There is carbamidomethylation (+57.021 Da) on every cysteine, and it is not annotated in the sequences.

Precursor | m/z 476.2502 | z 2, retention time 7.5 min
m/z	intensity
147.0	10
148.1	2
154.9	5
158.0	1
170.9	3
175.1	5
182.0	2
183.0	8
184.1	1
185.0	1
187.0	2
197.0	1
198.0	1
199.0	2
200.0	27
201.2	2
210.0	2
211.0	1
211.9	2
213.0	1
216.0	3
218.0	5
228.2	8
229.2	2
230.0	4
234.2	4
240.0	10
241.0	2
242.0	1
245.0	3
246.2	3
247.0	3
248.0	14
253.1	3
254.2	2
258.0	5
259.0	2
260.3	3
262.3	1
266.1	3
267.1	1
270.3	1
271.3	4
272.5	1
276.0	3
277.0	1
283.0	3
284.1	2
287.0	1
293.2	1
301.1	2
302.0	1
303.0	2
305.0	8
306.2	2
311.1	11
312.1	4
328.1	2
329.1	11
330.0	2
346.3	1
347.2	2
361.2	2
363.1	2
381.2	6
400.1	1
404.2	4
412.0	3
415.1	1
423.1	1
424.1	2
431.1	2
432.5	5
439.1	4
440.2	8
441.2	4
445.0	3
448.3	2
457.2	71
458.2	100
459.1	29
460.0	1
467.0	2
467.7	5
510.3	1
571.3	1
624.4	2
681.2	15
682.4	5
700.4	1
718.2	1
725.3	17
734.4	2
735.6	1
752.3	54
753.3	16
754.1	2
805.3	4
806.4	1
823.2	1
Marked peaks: 147.0 [y_1], 218.0 [y_2], 381.2 [y_3], 681.2 [y_6], 752.3 [y_7], 200.0 [b_2], 805.3 [b_8], 182.0 [b_2-18], 183.0 [b_2-17], 253.1 [b_3-18], 311.1 [b_4-17], 753.3 [y_7 13C], 806.4 [b_8 13C]
Interpretation: AKAGNEYAK
P(correct): 99%
Not ruled out: nothing close
Modifications: none
Molecular formula: C41H66N12O14
Calculated monoisotopic mass: 950.4821 Da
Mass error: +3.9 ppm
Intensity explained: 27%
Cleavages seen: 5 of 8
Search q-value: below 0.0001
Source protein: Aconitate hydratase B (acnB, P36683)
Precursor neutral mass: 950.486 Da

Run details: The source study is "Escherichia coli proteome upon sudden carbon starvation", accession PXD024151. Taxonomy: Escherichia coli. The study compares the proteome of Escherichia coli in exponential growth in LB with cells that were suddenly shifted to carbon-free M9 salts for 4 hours. Each condition has two biological replicates, analysed label-free. Experimental condition: material: cells. The digestion used trypsin. The instrument was LTQ Orbitrap Elite, and the fragmentation method was CID. Fragment m/z values are accurate only to about 0.5.